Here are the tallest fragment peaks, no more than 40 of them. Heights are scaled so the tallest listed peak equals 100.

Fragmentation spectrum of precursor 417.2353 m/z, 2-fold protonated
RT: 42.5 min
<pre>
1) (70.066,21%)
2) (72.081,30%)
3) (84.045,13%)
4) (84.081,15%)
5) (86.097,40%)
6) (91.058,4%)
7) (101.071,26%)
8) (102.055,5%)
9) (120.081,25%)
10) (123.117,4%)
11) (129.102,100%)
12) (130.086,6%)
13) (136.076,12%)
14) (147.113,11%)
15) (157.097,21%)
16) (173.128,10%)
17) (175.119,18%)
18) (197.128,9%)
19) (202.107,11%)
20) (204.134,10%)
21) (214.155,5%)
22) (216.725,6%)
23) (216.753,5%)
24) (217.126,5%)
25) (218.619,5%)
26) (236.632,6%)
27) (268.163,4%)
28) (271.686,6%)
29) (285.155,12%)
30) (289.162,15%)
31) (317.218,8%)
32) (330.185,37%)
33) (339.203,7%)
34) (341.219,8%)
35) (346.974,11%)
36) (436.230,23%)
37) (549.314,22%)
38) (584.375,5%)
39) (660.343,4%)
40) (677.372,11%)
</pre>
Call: GVQLFNR - confident, 99%
Modifications: none | Molecular formula: C37H60N12O10 | Theoretical neutral mass: 832.4555 Da | From protein: Synaptopodin (Synpo, Q8CC35) | Location: 164-170 | Observed mass: 832.456 Da | Residues whose order the peaks leave open: G1-V2
Identified fragments: 72.081 immonium V; 84.045 immonium Q-NH3; 86.097 immonium L/I; 101.071 immonium Q; 120.081 immonium F; 129.102 a2; 157.097 b2; 175.119 y1; 285.155 b3; 289.162 y2; 341.219 VQL internal; 436.230 y3; 549.314 y4; 660.343 y5-NH3; 677.372 y5

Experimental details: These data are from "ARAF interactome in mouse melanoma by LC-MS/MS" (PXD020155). The sample was prepared from Mus musculus. The sample: strain: NRAS-mutated mouse melanoma cells; material: cultured melanoma cells; medium: HAM F-12 with 10% fetal bovine serum; extract: anti-ARAF immunoprecipitation, on-bead tryptic digest. Protease: trypsin. The measurements used Q Exactive HF-X as the mass spectrometer and HCD for fragmentation.